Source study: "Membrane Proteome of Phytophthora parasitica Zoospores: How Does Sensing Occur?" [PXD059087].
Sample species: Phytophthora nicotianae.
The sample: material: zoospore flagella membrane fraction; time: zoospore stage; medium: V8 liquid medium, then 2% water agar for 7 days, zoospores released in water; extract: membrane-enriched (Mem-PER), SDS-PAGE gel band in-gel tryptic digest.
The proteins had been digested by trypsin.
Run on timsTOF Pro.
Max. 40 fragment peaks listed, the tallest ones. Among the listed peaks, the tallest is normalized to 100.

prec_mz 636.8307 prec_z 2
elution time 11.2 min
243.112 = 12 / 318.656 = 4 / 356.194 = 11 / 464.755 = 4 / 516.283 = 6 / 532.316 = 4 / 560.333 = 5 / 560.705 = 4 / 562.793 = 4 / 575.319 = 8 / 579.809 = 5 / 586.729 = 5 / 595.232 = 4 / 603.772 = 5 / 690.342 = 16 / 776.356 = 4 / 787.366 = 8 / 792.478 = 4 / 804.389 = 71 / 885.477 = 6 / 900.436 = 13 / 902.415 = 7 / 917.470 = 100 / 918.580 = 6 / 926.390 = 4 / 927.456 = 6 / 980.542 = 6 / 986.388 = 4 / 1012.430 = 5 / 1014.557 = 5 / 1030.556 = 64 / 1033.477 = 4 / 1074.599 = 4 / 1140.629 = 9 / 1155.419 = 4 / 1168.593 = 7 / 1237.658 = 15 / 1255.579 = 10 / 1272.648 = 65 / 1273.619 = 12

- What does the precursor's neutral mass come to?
  1271.647 Da, i.e. (m/z − 1.00728) × 2.

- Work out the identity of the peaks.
  * 243.112 = b2
* 356.194 = b3
* 575.319 = y6
* 579.809 = y11++
* 690.342 = y7
* 787.366 = y8-NH3
* 804.389 = y8
* 900.436 = y9-NH3
* 917.470 = y9
* 1030.556 = y10

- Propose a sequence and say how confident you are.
  NQILNDGGSVQK
Confidence: 99%
Next best: n/a

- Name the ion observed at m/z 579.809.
  m/z: 579.809 | Ion: y11++ | Description: the last 11 residues (QILNDGGSVQK), charge 2+

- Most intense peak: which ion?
  That's y9 at m/z 917.470, in other words the last 9 residues (LNDGGSVQK), charge 1+.

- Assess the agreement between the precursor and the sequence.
  Theoretical m/z = 636.8308, thus error = -0.1 ppm.

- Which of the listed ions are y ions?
  y6, y7, y8, y9, y10 and y11.